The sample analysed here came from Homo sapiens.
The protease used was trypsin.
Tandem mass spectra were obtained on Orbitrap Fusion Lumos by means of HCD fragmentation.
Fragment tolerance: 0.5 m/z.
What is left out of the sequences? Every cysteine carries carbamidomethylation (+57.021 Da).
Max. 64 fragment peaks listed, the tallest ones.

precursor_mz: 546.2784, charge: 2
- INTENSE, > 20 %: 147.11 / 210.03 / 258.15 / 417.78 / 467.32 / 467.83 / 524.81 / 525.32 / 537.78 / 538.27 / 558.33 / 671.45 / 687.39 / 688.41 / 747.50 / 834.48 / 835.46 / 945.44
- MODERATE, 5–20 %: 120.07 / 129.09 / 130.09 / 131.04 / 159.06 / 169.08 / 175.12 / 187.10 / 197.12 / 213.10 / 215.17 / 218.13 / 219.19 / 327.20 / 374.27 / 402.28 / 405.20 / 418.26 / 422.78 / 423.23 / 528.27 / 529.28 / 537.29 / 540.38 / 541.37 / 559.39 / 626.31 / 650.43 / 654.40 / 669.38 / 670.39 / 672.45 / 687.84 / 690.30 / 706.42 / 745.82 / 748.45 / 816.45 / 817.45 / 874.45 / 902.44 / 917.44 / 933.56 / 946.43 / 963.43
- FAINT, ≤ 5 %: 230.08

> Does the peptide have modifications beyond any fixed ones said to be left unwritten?
Yes, carbamylation on the N-terminus.

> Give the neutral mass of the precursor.
(m/z − 1.00728) × 2 = 1090.542 Da.

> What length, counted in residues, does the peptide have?
Its length is 9 residues.

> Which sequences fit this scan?
(+43.01)-DVFERPSAK
Probability: 85%

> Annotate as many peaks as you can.
147.11	y1
218.13	y2
402.28	y4
558.33	y5
687.39	y6
834.48	y7
417.78	y7++
933.56	y8
467.32	y8++
159.06	b1
258.15	b2
405.20	b3
690.30	b5
874.45	b7
945.44	b8
129.09	y1-H2O
540.38	y5-H2O
541.37	y5-NH3
669.38	y6-H2O
816.45	y7-H2O
230.08	a2
917.44	a8
537.29	precursor-H2O++
120.07	immonium F
559.39	y5 isotope
835.46	y7 isotope
946.43	b8 isotope

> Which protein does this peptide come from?
Microfibrillar-associated protein 1 (MFAP1, P55081), residues 426 to 434.